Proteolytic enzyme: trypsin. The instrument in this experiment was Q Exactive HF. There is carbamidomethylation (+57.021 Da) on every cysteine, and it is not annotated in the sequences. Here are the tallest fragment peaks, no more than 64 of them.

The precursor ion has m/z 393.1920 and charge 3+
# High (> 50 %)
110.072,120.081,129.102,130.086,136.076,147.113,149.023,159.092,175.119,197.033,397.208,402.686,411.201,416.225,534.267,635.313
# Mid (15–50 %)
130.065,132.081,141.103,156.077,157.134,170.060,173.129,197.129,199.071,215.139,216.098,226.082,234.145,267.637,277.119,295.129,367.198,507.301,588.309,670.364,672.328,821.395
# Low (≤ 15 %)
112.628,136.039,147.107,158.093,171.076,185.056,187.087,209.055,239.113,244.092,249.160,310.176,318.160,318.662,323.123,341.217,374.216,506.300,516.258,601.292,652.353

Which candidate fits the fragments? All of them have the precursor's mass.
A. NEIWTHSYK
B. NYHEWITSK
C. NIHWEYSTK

Candidate A: NEIWTHSYK.

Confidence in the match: 99%
Peaks accounted for:
ion	m/z
H immonium	110.072
y(1)-H2O	129.102
y(1)-NH3	130.086
Y immonium	136.076
y(1)	147.113
W immonium	159.092
a(2)	216.098
b(2)-H2O	226.082
internal TH	239.113
b(2)	244.092
y(4)++	267.637
y(2)	310.176
y(5)++	318.160
y(3)	397.208
y(6)-NH3++	402.686
y(6)++	411.201
y(4)-H2O	516.258
y(4)	534.267
y(5)	635.313
y(6)	821.395